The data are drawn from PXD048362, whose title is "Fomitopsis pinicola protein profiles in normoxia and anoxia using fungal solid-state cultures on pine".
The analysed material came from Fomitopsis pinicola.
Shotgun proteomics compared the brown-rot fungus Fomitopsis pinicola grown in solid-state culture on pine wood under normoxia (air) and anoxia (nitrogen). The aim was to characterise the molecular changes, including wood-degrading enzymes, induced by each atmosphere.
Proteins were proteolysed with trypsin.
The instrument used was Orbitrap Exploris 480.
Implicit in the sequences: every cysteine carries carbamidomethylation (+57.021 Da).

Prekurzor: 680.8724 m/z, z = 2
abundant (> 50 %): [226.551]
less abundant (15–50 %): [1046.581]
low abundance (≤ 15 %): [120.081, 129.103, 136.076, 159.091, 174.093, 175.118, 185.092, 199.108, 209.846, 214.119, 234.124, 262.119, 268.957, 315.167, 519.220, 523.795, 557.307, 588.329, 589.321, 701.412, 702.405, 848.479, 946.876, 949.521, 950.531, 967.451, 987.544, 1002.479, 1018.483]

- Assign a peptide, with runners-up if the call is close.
  VNTPTFLNWIR
ID confidence: 0.99
Not ruled out: none found

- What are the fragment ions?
  y1 at 175.118, y4 at 588.329, y5 at 701.412, y6 at 848.479, y7 at 949.521, y8 at 1046.581, y8^2 at 523.795, b2 at 214.119, b3 at 315.167, imm(F) at 120.081, imm(W) at 159.091, y7 isotope at 950.531

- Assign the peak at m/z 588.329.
  m/z 588.329 corresponds to y4, i.e. the last 4 residues (NWIR), charge 1+.

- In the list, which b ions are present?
  b2 and b3.

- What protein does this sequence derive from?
  EthD domain-containing protein (FOMPIDRAFT_1029776, S8FTN3, Fomitopsis schrenkii), residues 35 to 45.

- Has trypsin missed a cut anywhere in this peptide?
  No.